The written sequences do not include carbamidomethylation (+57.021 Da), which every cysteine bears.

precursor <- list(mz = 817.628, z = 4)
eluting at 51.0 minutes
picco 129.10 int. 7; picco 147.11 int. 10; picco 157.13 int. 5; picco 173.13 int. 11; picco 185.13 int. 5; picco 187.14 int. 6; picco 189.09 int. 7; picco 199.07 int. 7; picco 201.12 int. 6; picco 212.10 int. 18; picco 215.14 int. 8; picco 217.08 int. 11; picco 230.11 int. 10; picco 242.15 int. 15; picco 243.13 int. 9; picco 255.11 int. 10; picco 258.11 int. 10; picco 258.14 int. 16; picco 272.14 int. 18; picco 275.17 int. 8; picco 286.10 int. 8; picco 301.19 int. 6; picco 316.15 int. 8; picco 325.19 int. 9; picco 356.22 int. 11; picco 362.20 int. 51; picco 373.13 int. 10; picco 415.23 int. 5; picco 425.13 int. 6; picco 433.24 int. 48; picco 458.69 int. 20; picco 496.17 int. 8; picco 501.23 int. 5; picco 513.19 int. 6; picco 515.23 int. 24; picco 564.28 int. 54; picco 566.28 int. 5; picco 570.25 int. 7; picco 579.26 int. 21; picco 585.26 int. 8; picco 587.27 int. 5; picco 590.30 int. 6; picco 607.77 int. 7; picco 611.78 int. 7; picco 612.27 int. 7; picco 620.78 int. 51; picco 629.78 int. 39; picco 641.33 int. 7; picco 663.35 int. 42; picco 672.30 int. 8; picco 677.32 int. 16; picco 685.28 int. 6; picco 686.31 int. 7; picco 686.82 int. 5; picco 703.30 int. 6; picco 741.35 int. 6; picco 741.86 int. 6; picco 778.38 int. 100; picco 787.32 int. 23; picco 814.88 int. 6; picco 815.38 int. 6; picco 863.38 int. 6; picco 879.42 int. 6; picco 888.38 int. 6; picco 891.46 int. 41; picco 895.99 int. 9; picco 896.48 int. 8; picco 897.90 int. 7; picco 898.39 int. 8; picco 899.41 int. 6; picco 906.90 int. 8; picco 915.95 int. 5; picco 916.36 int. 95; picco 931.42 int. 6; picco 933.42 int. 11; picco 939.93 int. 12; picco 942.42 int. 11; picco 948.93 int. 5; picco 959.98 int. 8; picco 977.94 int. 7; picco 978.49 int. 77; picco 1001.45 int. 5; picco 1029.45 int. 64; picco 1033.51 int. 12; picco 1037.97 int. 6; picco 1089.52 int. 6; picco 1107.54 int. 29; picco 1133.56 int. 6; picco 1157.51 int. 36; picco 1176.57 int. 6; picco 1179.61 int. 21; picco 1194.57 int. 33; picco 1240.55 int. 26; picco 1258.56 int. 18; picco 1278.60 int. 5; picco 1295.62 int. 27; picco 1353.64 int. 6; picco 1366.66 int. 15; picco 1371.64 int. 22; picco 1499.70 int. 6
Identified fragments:
147.11: y1 +K
275.17: y2 +Q
362.20: y3 +S
433.24: y4 +A
564.28: y5 +M
663.35: y6 +V
778.38: y7 +D
891.46: y8 +L
978.49: y9 +S
1107.54: y10 +E
1194.57: y11 +S
1295.62: y12 +T
1366.66: y13 +A
948.93: y18(2+)
1176.57: y22(2+)
272.14: b2 +DR
672.30: b6
787.32: b7 +D
916.36: b8 +E
458.69: b8(2+)
1029.45: b9 +L
515.23: b9(2+)
1157.51: b10 +Q
579.26: b10(2+)
1258.56: b11 +T
629.78: b11(2+)
1371.64: b12 +I
1499.70: b13 +Q
814.88: b14(2+) +E
129.10: y1-H2O
258.14: y2-NH3
415.23: y4-H2O
1089.52: y10-H2O
1278.60: y12-NH3
939.93: y18-H2O(2+)
255.11: b2-NH3
570.25: b10-H2O(2+)
1240.55: b11-H2O
620.78: b11-H2O(2+)
1353.64: b12-H2O
677.32: b12-H2O(2+)
741.35: b13-H2O(2+)
863.38: b15-H2O(2+)
906.90: b16-H2O(2+)
942.42: b17-H2O(2+)
977.94: b18-H2O(2+)
1001.45: a9
173.13: internal SL-CO
187.14: internal TI-CO
189.09: internal TS
199.07: internal SE-H2O
201.12: internal SL
212.10: internal QT-H2O
215.14: internal TI
217.08: internal SE
230.11: internal QT
242.15: internal LQ
243.13: internal EL
258.11: internal QE
316.15: internal SLD
373.13: internal QED
741.86: b13-H2O(2+)+i
815.38: b14(2+)+i
Proposed peptide: DRPSESDELQTIQEDSAATSESLDVMASQK
Reliability: confident, 99%
PTMs: none
Intensity explained: 83%
Bonds covered: 23 of 29
Protein: Myelin basic protein (MBP, P02686)
Residues: 109-138
Precursor neutral mass: 3266.483 Da

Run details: Sample species: Homo sapiens. Digestion protease: trypsin. The method of fragmentation was HCD.